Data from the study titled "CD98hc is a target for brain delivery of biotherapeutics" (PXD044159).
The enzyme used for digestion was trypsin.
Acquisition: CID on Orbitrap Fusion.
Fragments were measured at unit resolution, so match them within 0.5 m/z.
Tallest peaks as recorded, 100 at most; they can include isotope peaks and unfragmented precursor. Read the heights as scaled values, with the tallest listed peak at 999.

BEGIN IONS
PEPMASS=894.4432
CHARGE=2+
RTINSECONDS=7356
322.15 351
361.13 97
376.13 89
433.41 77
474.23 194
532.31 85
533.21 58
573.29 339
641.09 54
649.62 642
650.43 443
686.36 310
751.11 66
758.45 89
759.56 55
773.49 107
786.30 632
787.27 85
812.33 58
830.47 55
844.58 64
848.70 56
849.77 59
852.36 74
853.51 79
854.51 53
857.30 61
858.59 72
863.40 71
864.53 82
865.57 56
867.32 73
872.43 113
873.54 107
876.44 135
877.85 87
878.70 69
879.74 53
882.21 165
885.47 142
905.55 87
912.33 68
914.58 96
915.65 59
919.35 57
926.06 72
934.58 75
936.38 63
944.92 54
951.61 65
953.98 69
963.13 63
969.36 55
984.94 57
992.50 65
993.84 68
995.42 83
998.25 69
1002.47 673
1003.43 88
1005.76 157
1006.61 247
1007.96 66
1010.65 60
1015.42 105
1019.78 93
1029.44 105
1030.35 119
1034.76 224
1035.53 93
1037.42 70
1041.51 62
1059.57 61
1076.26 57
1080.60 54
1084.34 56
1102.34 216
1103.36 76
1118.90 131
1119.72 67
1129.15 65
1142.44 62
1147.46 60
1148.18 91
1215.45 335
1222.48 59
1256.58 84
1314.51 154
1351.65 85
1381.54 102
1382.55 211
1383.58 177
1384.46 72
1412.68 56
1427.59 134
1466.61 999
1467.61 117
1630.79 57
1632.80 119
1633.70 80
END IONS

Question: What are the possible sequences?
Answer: [+229.1629]-MLVISGGDGYEDFR
Estimated confidence: 99%
Could also be: none

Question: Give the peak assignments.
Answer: 322.15 -> y(2) | 361.13 -> b(1) | 474.23 -> b(2) | 573.29 -> b(3) | 686.36 -> b(4) | 773.49 -> b(5) | 786.30 -> y(6) | 787.27 -> y(6) iso1 | 812.33 -> b(6)-H2O | 830.47 -> b(6) | 885.47 -> precursor-H2O++ | 998.25 -> y(9)-NH3 | 1002.47 -> b(8) | 1003.43 -> b(8) iso1 | 1015.42 -> y(9) | 1041.51 -> b(9)-H2O | 1059.57 -> b(9) | 1084.34 -> y(10)-H2O | 1102.34 -> y(10) | 1103.36 -> y(10) iso1 | 1215.45 -> y(11) | 1222.48 -> b(10) | 1314.51 -> y(12) | 1351.65 -> b(11) | 1427.59 -> y(13) | 1466.61 -> b(12) | 1467.61 -> b(12) iso1